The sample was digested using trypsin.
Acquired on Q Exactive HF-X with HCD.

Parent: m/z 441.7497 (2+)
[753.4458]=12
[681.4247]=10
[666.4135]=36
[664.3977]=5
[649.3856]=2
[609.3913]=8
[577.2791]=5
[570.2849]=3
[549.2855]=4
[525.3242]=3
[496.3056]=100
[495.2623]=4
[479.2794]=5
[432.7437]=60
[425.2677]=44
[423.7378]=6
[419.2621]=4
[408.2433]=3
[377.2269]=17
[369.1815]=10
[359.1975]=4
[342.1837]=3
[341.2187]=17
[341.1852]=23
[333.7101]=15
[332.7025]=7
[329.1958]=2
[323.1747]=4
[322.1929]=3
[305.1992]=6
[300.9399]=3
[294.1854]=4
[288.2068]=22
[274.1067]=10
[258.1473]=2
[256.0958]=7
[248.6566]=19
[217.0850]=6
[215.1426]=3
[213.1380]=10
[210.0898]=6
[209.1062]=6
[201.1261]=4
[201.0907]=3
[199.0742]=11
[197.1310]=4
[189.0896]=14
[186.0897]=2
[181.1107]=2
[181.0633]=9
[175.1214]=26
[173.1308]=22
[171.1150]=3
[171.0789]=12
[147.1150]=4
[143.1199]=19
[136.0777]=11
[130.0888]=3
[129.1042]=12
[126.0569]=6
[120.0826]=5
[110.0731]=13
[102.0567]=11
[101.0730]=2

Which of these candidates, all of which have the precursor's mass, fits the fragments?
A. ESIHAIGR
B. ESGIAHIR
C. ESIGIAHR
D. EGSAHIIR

B. Count of matched b and y ions: 6 for A, 13 for B, 8 for C and 7 for D.

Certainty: 99%
Peak identities:
175.12: y1 +R
288.21: y2 +I
425.27: y3 +H
496.31: y4 +A
248.66: y4++
609.39: y5 +I
305.20: y5++
666.41: y6 +G
333.71: y6++
753.45: y7 +S
377.23: y7++
217.09: b2 +ES
274.11: b3 +G
408.24: y3-NH3
479.28: y4-NH3
649.39: y6-NH3
199.07: b2-H2O
256.10: b3-H2O
369.18: b4-H2O
577.28: b6-H2O
102.06: a1
189.09: a2
432.74: precursor-H2O++
143.12: internal-GI-CO
171.12: internal-GI
181.11: internal-AH-CO
209.11: internal-AH
258.15: internal-SGI
322.19: internal-IAH
110.07: imm(H)